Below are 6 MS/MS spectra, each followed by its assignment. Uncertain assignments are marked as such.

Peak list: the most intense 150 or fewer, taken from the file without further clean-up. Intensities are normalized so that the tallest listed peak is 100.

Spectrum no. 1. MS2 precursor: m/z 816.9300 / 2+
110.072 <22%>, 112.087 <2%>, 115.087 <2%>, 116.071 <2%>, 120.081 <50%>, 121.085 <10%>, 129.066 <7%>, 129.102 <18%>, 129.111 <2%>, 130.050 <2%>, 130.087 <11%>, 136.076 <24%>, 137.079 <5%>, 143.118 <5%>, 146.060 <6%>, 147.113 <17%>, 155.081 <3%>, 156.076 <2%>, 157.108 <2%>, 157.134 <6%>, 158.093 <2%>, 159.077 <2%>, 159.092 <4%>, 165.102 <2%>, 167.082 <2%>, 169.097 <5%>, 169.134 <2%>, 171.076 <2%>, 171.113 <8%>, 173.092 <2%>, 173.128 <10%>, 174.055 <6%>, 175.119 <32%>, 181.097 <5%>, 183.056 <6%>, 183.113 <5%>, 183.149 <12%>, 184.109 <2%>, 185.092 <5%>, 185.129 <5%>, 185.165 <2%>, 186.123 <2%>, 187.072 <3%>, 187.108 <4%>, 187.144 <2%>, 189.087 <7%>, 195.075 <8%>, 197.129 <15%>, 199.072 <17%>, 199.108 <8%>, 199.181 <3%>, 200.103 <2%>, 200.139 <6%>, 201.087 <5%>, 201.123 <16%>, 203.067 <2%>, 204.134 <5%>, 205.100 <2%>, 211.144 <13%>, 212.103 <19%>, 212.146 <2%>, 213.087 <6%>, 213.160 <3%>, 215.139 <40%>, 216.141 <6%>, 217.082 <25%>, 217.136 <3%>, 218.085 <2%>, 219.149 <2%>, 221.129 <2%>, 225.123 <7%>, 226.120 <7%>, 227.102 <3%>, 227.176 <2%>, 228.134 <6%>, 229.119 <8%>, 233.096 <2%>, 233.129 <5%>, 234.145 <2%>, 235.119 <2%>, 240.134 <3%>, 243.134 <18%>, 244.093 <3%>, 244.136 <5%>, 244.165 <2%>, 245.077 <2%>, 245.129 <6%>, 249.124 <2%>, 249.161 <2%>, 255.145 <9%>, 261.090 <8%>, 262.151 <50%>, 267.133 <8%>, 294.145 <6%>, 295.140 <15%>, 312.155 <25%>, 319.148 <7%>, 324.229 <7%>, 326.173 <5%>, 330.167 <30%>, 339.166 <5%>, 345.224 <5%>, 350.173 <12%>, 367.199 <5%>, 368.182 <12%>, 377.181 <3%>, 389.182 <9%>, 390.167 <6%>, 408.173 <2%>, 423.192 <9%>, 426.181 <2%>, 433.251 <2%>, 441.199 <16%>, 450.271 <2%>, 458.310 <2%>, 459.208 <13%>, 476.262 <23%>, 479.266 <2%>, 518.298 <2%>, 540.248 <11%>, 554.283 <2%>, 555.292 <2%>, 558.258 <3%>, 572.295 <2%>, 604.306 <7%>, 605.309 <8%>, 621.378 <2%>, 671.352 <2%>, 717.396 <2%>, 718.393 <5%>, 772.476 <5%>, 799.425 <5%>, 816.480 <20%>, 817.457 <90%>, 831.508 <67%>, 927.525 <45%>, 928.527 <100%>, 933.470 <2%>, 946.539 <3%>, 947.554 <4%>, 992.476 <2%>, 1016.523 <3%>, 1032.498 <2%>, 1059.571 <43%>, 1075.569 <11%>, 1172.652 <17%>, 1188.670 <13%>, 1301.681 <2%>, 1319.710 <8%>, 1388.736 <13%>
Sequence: EISELMPLIVQDSR at M+3
Conf.: 0.90
PTMs: none
What each peak is: {"112.087": "imm. R-NH3", "157.108": "y1-H2O", "158.093": "y1-NH3", "175.119": "y1", "215.139": "a2", "216.141": "a2 13C", "225.123": "b2-H2O", "243.134": "b2", "244.136": "b2 13C", "262.151": "y2", "312.155": "b3-H2O", "324.229": "internal PLI", "330.167": "b3", "377.181": "y3", "441.199": "b4-H2O", "459.208": "b4", "554.283": "b5-H2O", "572.295": "b5", "604.306": "y5", "605.309": "y5 13C", "717.396": "y6", "718.393": "y6 13C", "927.525": "y8", "928.527": "y8 13C"}

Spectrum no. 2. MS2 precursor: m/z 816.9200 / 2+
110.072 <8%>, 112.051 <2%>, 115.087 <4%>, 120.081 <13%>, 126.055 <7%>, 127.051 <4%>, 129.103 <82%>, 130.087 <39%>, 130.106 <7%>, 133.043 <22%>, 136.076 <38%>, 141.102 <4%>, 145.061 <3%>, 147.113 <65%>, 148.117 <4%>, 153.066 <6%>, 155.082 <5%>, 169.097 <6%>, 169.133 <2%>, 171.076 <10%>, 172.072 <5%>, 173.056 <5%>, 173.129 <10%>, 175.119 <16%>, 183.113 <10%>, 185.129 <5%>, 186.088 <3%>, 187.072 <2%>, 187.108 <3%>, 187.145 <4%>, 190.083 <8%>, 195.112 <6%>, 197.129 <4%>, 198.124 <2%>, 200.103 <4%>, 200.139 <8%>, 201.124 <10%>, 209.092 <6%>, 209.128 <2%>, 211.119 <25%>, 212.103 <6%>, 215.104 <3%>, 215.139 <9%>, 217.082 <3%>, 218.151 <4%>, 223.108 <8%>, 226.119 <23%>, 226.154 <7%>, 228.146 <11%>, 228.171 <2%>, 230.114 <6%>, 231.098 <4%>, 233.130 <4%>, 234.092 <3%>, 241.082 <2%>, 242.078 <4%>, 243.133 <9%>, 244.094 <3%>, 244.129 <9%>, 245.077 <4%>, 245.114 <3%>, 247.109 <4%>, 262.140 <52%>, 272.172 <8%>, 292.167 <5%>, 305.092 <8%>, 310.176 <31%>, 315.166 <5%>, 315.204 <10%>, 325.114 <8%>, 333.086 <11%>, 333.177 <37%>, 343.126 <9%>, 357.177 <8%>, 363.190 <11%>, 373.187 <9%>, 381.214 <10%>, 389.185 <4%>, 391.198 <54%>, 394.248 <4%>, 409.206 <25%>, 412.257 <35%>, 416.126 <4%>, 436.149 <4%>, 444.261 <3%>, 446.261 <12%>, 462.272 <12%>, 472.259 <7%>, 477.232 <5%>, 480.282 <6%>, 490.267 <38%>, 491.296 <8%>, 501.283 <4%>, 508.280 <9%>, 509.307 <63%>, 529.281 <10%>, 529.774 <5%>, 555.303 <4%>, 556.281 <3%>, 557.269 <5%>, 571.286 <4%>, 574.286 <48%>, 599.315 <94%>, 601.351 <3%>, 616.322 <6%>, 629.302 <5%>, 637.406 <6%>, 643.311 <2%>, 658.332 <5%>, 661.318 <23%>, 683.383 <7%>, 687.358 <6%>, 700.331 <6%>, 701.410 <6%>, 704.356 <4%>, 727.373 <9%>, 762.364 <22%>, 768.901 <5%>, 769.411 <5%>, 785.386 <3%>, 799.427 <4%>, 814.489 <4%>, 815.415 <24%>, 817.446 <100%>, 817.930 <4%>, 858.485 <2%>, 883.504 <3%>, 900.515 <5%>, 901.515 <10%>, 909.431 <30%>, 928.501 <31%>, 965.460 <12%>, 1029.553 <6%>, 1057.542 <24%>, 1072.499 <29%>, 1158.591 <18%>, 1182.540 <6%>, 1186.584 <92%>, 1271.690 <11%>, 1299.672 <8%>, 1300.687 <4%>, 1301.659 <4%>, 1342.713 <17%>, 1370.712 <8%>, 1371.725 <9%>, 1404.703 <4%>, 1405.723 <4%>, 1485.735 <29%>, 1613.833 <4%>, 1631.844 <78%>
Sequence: ARPYQAQLEEIADK at M+1
Conf.: 0.90
PTMs: none
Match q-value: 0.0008
What each peak is: {"129.103": "y1-H2O", "130.087": "y1-NH3", "130.106": "y1-H2O 13C", "136.076": "imm. Y", "147.113": "y1", "148.117": "y1 13C", "211.119": "b2-NH3", "228.146": "b2", "244.129": "y2-H2O", "245.114": "y2-NH3", "262.140": "y2", "315.166": "y3-H2O", "333.177": "y3", "389.185": "internal PYQ", "446.261": "y4", "529.281": "b9(2+)", "616.322": "b5", "687.358": "b6", "799.427": "y7-H2O", "928.501": "b8", "1029.553": "a9", "1057.542": "b9", "1158.591": "a10", "1186.584": "b10", "1299.672": "b11", "1300.687": "b11 13C", "1342.713": "a12", "1370.712": "b12", "1371.725": "b12 13C", "1404.703": "y12", "1485.735": "b13", "1631.844": "precursor"}

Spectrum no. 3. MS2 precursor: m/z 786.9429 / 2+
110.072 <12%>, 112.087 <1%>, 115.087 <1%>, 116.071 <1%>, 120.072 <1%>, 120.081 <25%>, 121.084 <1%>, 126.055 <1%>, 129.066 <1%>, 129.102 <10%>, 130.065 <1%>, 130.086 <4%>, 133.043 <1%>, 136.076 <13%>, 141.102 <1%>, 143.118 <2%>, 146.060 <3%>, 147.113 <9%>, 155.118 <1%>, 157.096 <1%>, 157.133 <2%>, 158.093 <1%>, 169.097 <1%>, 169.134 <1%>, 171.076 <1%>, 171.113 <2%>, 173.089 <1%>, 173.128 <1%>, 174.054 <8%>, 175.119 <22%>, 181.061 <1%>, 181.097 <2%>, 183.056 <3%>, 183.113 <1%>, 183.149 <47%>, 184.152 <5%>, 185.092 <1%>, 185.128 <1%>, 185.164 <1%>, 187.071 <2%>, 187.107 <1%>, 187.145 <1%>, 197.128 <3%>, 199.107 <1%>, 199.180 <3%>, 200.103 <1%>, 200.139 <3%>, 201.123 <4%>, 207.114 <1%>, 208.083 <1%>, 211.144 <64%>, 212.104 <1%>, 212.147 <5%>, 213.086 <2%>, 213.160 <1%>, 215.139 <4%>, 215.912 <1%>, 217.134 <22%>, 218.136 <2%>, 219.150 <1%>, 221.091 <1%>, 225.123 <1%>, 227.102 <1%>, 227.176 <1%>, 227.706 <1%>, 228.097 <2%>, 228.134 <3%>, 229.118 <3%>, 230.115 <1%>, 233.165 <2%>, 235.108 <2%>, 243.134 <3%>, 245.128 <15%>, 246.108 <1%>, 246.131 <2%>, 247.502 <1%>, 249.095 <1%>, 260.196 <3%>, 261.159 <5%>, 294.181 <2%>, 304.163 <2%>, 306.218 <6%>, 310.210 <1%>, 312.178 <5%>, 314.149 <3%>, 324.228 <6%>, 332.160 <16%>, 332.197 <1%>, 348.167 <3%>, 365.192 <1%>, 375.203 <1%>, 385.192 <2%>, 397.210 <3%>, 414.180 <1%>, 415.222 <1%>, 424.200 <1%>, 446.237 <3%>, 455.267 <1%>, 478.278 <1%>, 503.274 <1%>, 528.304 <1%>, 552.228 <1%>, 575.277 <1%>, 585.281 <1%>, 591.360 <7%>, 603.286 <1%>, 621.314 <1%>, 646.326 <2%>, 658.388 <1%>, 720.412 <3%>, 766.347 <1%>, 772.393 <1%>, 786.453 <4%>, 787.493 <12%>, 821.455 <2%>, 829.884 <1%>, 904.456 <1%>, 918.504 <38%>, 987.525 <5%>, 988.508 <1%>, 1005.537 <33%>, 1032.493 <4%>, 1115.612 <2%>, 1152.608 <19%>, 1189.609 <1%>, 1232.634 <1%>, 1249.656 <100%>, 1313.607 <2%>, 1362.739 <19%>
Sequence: LPLPFSPTELLW(+3.99)R
Conf.: 0.90
PTMs: oxidation to kynurenine on W12
Precursor mass error: +0.1 ppm
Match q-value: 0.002
What each peak is: {"112.087": "imm. R-NH3", "120.081": "imm. F", "121.084": "imm. F 13C", "157.096": "internal SP-CO", "158.093": "y1-NH3", "171.113": "internal PT-CO", "175.119": "y1", "181.097": "internal PT-H2O", "183.149": "a2", "184.152": "a2 13C", "185.092": "internal SP", "199.107": "internal PT", "199.180": "internal LL-CO", "207.114": "internal FS-CO", "211.144": "b2", "212.147": "b2 13C", "215.139": "internal EL-CO", "217.134": "internal PF-CO", "218.136": "internal PF-CO 13C", "225.123": "internal EL-H2O", "227.176": "internal LL", "235.108": "internal FS", "243.134": "internal EL", "245.128": "internal PF", "246.131": "internal PF 13C", "304.163": "internal LW(+3.99)", "306.218": "b3-H2O", "314.149": "internal PFS-H2O", "324.228": "b3", "332.160": "internal PFS", "348.167": "y2-NH3", "365.192": "y2", "455.267": "internal PLPF", "478.278": "y3", "503.274": "y8(2+)", "591.360": "y4", "821.455": "y6", "918.504": "y7", "987.525": "y8-H2O", "988.508": "y8-NH3", "1005.537": "y8", "1152.608": "y9", "1232.634": "y10-NH3", "1249.656": "y10", "1362.739": "y11"}

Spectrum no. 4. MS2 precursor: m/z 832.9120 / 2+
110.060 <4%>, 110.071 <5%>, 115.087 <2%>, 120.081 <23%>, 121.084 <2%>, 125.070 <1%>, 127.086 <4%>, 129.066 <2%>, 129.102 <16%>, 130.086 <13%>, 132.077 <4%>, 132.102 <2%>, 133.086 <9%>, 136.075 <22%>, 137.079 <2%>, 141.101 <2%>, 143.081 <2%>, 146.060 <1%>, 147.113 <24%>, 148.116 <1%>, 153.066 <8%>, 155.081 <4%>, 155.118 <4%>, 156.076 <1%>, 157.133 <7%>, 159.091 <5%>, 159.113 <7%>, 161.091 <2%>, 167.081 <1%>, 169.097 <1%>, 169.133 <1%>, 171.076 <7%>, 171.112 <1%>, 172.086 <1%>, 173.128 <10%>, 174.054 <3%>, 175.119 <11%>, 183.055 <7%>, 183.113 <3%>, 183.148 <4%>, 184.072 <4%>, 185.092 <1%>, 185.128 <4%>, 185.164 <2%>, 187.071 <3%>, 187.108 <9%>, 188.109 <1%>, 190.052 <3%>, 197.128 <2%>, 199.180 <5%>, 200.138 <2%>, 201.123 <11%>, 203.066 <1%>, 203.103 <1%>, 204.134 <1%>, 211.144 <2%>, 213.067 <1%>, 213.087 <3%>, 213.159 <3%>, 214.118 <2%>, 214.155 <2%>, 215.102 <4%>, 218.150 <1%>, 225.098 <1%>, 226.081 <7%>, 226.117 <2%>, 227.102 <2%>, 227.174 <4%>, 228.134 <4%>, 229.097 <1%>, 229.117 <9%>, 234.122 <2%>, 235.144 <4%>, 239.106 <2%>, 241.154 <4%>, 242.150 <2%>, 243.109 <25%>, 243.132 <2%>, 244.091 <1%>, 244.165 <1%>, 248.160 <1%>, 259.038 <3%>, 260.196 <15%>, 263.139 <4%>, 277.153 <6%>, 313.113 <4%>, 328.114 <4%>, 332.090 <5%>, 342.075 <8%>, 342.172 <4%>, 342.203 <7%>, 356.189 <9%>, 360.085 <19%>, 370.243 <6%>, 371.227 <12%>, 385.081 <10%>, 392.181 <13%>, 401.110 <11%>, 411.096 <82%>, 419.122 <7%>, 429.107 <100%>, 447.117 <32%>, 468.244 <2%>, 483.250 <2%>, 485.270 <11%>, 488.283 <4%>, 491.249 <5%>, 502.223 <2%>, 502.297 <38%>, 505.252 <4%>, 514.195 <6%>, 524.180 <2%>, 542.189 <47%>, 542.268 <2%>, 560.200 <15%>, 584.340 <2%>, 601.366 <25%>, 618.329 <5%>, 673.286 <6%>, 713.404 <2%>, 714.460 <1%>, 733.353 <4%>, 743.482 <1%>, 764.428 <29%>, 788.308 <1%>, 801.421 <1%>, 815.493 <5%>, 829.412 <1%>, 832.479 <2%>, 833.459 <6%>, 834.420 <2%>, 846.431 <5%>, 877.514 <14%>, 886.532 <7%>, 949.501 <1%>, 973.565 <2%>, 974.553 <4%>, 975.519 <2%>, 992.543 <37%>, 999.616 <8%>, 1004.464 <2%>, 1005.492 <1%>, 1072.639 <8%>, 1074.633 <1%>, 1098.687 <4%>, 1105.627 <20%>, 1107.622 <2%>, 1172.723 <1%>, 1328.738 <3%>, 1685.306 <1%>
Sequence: C(+39.99)DTSLLDLYVNQLK
Conf.: 0.75
What each peak is: {"129.102": "y1-H2O", "130.086": "y1-NH3", "136.075": "imm. Y", "137.079": "imm. Y 13C", "147.113": "y1", "148.116": "y1 13C", "173.128": "internal SL-CO", "183.113": "internal SL-H2O", "199.180": "internal LL-CO", "201.123": "internal SL", "214.118": "internal VN", "214.155": "internal QL-CO", "227.174": "internal LL", "229.117": "internal LD", "235.144": "internal YV-CO", "242.150": "internal QL", "243.109": "internal NQ", "259.038": "b2", "260.196": "y2", "263.139": "internal YV", "277.153": "internal LY", "332.090": "a3", "342.075": "b3-H2O", "342.203": "internal LLD", "356.189": "internal NQL", "360.085": "b3", "370.243": "y3-H2O", "371.227": "y3-NH3", "392.181": "internal DLY", "419.122": "a4", "429.107": "b4-H2O", "447.117": "b4", "485.270": "y4-NH3", "491.249": "internal DLYV", "502.297": "y4", "542.189": "b5-H2O", "560.200": "b5", "584.340": "y5-NH3", "601.366": "y5", "673.286": "b6", "764.428": "y6", "788.308": "b7", "877.514": "y7", "975.519": "y8-NH3", "992.543": "y8", "1105.627": "y9"}

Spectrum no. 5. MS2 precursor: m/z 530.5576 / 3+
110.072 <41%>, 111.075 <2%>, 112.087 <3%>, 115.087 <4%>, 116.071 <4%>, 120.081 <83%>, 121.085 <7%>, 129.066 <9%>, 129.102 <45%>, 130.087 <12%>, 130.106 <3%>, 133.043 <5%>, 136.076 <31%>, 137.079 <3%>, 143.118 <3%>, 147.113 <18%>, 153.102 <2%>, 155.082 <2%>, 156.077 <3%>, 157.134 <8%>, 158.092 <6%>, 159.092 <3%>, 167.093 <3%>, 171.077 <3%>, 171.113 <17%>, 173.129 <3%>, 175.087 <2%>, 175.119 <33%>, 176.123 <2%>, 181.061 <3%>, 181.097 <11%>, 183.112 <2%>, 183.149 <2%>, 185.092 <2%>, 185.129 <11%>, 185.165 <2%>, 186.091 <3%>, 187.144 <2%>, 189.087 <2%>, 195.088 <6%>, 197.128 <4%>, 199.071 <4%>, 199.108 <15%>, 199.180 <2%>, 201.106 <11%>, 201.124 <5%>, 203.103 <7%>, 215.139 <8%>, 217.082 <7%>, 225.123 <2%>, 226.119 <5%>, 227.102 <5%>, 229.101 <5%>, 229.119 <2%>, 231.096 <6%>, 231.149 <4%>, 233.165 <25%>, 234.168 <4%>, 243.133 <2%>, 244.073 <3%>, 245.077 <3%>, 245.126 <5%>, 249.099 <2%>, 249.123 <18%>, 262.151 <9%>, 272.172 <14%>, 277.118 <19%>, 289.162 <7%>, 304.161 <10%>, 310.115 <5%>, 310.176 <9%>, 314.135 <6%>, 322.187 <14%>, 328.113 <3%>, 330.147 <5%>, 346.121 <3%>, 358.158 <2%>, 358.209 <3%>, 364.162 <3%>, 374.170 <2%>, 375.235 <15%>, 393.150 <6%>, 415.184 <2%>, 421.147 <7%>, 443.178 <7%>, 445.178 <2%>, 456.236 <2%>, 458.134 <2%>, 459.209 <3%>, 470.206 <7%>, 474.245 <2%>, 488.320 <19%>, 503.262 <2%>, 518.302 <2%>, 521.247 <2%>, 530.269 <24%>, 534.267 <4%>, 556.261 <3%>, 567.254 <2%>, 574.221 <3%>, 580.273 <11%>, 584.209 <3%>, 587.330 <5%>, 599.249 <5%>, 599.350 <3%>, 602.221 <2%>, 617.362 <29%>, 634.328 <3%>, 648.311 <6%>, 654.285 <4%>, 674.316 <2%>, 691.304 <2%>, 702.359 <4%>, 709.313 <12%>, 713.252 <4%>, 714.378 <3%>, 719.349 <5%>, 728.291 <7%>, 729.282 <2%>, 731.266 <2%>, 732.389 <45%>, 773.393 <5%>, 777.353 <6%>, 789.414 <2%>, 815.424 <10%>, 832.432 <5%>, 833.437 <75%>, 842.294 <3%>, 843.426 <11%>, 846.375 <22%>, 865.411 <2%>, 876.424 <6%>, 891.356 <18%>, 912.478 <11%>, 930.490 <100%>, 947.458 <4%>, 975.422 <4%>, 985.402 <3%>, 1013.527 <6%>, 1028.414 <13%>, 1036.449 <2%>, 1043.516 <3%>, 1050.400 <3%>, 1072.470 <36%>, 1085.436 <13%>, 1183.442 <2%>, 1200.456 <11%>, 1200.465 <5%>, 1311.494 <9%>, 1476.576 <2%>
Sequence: LFEN(+0.98)GHYEEC(+57.02)YK
Conf.: 0.90
PTMs: deamidation on N4 and carbamidomethylation on C10
Precursor mass error: +0.4 ppm
What each peak is: {"110.072": "imm. H", "111.075": "imm. H 13C", "120.081": "imm. F", "121.085": "imm. F 13C", "129.102": "y1-H2O", "130.087": "y1-NH3", "130.106": "y1-H2O 13C", "133.043": "imm. C(cam)", "136.076": "imm. Y", "137.079": "imm. Y 13C", "147.113": "y1", "233.165": "a2", "234.168": "a2 13C", "310.115": "internal N(+0.98)GH", "310.176": "y2", "470.206": "y3", "599.249": "y4", "728.291": "y5", "891.356": "y6", "1028.414": "y7", "1085.436": "y8", "1183.442": "y9-NH3", "1200.465": "y9", "1311.494": "y10-H2O", "1476.576": "y11"}

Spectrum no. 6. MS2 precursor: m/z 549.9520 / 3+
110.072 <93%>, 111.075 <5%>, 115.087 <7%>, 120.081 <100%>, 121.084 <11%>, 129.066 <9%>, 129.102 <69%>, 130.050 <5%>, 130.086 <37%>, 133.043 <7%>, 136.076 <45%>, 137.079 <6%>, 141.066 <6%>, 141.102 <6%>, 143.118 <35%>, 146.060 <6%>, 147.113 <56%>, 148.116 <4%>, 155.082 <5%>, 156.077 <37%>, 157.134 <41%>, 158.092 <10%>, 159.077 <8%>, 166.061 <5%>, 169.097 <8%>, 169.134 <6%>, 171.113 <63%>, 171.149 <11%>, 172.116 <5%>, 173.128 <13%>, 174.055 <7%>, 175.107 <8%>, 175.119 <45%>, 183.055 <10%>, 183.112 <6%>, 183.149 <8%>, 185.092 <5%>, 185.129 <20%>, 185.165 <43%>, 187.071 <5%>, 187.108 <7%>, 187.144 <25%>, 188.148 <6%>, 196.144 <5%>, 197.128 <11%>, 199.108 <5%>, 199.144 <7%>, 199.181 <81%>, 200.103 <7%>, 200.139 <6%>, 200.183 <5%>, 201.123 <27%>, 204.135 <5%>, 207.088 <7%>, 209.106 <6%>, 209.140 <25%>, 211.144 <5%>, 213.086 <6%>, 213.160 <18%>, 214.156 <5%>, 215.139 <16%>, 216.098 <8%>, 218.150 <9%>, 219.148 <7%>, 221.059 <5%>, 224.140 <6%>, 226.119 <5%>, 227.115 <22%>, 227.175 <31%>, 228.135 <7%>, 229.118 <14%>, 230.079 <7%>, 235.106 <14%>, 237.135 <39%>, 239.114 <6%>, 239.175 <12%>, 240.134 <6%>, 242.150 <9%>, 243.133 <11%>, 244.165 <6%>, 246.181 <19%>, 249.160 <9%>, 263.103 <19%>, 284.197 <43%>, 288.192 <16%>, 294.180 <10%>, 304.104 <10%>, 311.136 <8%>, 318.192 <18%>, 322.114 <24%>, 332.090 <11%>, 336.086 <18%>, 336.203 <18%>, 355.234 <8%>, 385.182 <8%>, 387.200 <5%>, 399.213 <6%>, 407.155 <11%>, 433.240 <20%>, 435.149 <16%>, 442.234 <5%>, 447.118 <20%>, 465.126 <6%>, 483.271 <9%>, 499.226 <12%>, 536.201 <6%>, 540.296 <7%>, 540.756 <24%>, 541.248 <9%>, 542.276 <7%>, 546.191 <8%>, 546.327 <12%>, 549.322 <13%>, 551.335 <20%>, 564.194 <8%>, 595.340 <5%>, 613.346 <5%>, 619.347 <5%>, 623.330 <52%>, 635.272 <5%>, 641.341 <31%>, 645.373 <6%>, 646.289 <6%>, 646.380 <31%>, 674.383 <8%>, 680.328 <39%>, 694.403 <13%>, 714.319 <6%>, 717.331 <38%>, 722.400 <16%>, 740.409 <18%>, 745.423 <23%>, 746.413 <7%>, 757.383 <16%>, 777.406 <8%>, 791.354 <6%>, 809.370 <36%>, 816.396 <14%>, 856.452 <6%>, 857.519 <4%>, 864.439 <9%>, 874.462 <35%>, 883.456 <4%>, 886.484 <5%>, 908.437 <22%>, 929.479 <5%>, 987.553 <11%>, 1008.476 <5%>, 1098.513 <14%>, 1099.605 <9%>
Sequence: HVVFGTVVEGM(+31.99)DVVK
Conf.: 0.85
PTMs: dioxidation on M11
Precursor mass error: +0.2 ppm
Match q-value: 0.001
What each peak is: {"110.072": "imm. H", "111.075": "imm. H 13C", "120.081": "imm. F", "121.084": "imm. F 13C", "129.102": "y1-H2O", "130.086": "y1-NH3", "147.113": "y1", "148.116": "y1 13C", "173.128": "y3(2+)", "209.140": "a2", "237.135": "b2", "246.181": "y2", "318.192": "b3-H2O", "336.086": "internal GM(+31.99)D", "336.203": "b3", "465.126": "internal EGM(+31.99)D", "483.271": "b4", "540.296": "b5", "613.346": "a6", "623.330": "b6-H2O", "641.341": "b6", "680.328": "y6", "722.400": "b7-H2O", "740.409": "b7", "791.354": "y7-H2O", "809.370": "y7", "908.437": "y8"}

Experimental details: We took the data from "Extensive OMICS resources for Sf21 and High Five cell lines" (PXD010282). Organisms in this study: Spodoptera frugiperda and Trichoplusia ni. Cell pellets lysed by sonication in RapiGest, reduced/alkylated, TCA precipitated, LysC/trypsin digested, HLB desalted, offline high-pH RP fractionation into 10 pooled fractions; nanoLC-MS/MS DDA HCD on Orbitrap Fusion Lumos. Digestion: trypsin. Charge deconvolution was applied to those fragments whose charge was readable.